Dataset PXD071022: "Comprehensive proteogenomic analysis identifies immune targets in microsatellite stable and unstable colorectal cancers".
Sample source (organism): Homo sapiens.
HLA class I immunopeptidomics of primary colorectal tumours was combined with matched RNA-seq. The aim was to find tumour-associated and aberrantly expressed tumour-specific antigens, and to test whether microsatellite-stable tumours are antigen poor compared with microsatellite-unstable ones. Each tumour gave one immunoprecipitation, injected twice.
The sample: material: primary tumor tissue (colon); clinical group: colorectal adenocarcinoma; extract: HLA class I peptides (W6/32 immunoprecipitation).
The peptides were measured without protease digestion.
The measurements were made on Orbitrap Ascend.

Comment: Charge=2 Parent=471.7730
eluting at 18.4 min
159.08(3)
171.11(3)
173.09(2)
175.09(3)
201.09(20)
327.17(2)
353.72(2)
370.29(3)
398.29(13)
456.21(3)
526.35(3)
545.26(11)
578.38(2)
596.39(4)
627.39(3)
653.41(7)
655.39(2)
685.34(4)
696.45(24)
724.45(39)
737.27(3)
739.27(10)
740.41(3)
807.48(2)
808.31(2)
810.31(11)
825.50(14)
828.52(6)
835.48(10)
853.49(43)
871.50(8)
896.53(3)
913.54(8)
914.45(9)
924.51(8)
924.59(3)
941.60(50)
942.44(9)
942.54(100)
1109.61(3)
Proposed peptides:
- RKIPTGAEA (very strong)
Modified residues: none; Formula: C40H71N13O13; Calculated mass: 941.5294 Da; Error: +2.1 ppm; Bond coverage: 5 of 8; Source protein: Sodium bicarbonate cotransporter 3 (SLC4A7, Q9Y6M7); Stretches of unproven order: R1-I3, P4-T5
Annotated peaks:
159.08(3) [?]
171.11(3) [?]
173.09(2) [?]
175.09(3) [?]
201.09(20) [y2-H2O]
327.17(2) [PTGA internal]
353.72(2) [b7-H2O++]
370.29(3) [a3]
398.29(13) [b3]
456.21(3) [PTGAE internal]
526.35(3) [?]
545.26(11) [y6]
578.38(2) [b5-H2O]
596.39(4) [b5]
627.39(3) [?]
653.41(7) [b6]
655.39(2) [?]
685.34(4) [?]
696.45(24) [a7]
724.45(39) [b7]
737.27(3) [?]
739.27(10) [?]
740.41(3) [?]
807.48(2) [?]
808.31(2) [?]
810.31(11) [?]
825.50(14) [a8]
828.52(6) [?]
835.48(10) [b8-H2O]
853.49(43) [b8]
871.50(8) [?]
896.53(3) [?]
913.54(8) [?]
914.45(9) [?]
924.51(8) [?]
924.59(3) [?]
941.60(50) [?]
942.44(9) [?]
942.54(100) [parent]
1109.61(3) [?]